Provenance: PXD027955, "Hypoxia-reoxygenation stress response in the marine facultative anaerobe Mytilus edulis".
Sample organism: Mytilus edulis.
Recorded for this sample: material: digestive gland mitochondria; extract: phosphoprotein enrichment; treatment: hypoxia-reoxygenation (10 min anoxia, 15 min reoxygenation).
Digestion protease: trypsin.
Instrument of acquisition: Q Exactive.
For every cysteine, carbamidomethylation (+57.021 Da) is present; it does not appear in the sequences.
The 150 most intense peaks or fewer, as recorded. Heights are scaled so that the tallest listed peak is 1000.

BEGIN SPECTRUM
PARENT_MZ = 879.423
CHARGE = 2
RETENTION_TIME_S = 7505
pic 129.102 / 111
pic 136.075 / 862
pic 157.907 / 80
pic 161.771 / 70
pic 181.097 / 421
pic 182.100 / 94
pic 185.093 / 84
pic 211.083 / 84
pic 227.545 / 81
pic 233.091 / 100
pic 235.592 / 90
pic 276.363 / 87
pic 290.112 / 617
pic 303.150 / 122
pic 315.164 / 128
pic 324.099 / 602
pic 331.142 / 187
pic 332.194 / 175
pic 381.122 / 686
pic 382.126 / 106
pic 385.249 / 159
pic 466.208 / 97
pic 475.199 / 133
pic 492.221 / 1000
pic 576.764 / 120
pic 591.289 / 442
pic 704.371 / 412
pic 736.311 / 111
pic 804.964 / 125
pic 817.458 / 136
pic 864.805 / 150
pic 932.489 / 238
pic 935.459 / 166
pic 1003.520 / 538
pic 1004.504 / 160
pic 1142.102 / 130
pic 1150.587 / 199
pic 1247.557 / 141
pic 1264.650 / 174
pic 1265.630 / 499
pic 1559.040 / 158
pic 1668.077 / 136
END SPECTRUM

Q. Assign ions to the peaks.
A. 332.194 y3 +QGK | 492.221 y4 +C | 591.289 y5 +V | 704.371 y6 +L | 817.458 y7 +I | 932.489 y8 +D | 1003.520 y9 +A | 1150.587 y10 +F | 324.099 b2 +YC | 381.122 b3 +G | 129.102 y1-H2O | 315.164 y3-NH3 | 475.199 y4-NH3 | 331.142 CGI internal | 136.075 imm(Y) | 382.126 b3 M+1

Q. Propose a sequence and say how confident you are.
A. YCGINFADILVCQGK
P(correct): 0.99

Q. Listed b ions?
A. b2 and b3.

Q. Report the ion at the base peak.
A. Peak at m/z 492.221, assigned y4: the last 4 residues (CQGK), charge 1+.

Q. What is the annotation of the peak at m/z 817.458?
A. It is y7 at m/z 817.458: the last 7 residues (ILVCQGK), charge 1+.